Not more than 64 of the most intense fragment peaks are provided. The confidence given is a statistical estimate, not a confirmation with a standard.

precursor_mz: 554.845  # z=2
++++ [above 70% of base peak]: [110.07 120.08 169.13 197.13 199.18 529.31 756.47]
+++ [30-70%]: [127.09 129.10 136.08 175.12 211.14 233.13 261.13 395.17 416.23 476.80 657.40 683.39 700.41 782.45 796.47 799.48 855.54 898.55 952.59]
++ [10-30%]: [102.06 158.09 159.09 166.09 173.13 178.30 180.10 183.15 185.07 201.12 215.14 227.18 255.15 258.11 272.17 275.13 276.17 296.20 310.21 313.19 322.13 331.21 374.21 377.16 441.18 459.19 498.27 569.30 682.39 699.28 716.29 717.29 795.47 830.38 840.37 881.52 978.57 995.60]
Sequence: IPVVK[Carbamyl]LGSPR
Est. probability: 0.90
Competing matches: -
Molecular formula: C50H89N15O13
Calculated mass: 1107.6764 Da
Matched intensity: 32%
Backbone bonds with an ion: 8 of 9
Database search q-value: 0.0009
Protein match: Integrin alpha-2 domain-containing protein (O3P69_010183, A0AAW0TUQ6)
Species: Scylla paramamosain
Fragment matches: {"175.12": "y1", "272.17": "y2", "416.23": "y4", "529.31": "y5", "700.41": "y6", "799.48": "y7", "898.55": "y8", "995.60": "y9", "211.14": "b2", "310.21": "b3", "158.09": "y1-NH3", "255.15": "y2-NH3", "683.39": "y6-NH3", "782.45": "y7-NH3", "881.52": "y8-NH3", "978.57": "y9-NH3", "183.15": "a2", "296.20": "PVV internal"}

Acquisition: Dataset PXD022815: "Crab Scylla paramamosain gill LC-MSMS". The sample under study is from Scylla paramamosain. The proteins had been digested by trypsin. The fragmentation method was HCD, and the measurements were made on Orbitrap Fusion Lumos.